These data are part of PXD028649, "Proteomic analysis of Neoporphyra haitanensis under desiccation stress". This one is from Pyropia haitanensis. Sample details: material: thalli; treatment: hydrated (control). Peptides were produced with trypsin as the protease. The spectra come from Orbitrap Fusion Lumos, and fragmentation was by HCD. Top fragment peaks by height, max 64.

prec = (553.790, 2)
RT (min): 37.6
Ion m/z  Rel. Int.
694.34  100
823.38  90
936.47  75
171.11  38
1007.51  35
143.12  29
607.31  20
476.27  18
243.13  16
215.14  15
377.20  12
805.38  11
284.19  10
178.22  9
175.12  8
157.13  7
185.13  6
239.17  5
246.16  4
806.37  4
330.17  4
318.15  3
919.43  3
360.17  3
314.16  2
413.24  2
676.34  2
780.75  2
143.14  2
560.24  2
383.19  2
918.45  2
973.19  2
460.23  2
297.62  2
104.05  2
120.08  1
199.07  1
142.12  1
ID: VALESMVMAR, very high
Elemental formula: C46H83N13O14S2 | Calculated monoisotopic mass: 1105.5624 Da | Matched intensity: 85% | Bond coverage: 9 of 9 | Residues whose order the peaks leave open: none
Assignments: {"a(2)": 143.12, "b(2)": 171.11, "y(1)": 175.12, "y(2)": 246.16, "b(3)": 284.19, "int(SMV)": 318.15, "int(LES)": 330.17, "y(3)-NH3": 360.17, "y(3)": 377.20, "b(4)": 413.24, "y(8)-NH3²⁺": 460.23, "y(4)": 476.27, "y(5)": 607.31, "y(6)": 694.34, "y(7)-H2O": 805.38, "y(7)": 823.38, "y(8)-H2O": 918.45, "y(8)-NH3": 919.43, "y(8)": 936.47, "y(9)": 1007.51}